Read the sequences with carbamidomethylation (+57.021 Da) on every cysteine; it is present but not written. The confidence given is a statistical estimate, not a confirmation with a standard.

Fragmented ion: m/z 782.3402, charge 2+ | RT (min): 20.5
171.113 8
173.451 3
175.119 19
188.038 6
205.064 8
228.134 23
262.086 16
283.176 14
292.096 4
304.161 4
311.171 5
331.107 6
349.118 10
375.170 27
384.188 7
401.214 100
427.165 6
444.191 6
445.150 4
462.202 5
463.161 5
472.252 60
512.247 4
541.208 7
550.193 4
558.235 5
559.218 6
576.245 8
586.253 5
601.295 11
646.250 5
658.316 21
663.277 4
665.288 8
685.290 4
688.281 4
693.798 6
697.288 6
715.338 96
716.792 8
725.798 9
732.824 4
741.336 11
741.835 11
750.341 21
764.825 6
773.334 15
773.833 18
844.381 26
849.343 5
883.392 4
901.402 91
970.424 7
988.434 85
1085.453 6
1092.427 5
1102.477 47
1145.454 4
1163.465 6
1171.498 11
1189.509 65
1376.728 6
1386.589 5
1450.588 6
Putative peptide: IGGM(ox)SNSGEGGEAPER
How sure: 99%
Mods: oxidation on M4
Formula: C60H98N20O27S
Monoisotopic mass: 1562.6631 Da
Mass error: +1.8 ppm
Explained intensity: 91%
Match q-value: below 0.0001
Measured neutral mass: 1562.666 Da
Annotation:
171.113	b2
175.119	y1
205.064	int(GM(ox))
228.134	b3
262.086	int(GGM(ox))
292.096	int(GM(ox)S)
304.161	y2
311.171	b4-64
331.107	int(M(ox)SN-18)
349.118	int(M(ox)SN)
375.170	b4
384.188	y3-17
401.214	y3
444.191	b5-18
462.202	b5
472.252	y4
512.247	b6-64
558.235	b6-18
559.218	b6-17
576.245	b6
586.253	y12-18(2+)
601.295	y5
646.250	b7-17
658.316	y6
663.277	b7
665.288	y14-64(2+)
688.281	y14-18(2+)
693.798	y15-64(2+)
697.288	y14(2+)
715.338	y7
716.792	y15-18(2+)
725.798	y15(2+)
750.341	precursor-64(2+)
773.334	precursor-18(2+)
773.833	precursor-17(2+)
844.381	y8
849.343	b9
883.392	y9-18
901.402	y9
970.424	y10-18
988.434	y10
1085.453	y11-17
1092.427	b12
1102.477	y11
1145.454	b13-18
1163.465	b13
1171.498	y12-18
1189.509	y12
1386.589	y15-64
1450.588	y15

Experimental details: Species in the dataset: Sulfurospirillum multivorans and Sulfurospirillum cavolei NBRC 109482. Sample details: material: cells; extract: crude extract, short SDS gel cleanup. Digested with trypsin. Peptides were fragmented with HCD and the spectra were recorded on Orbitrap Fusion.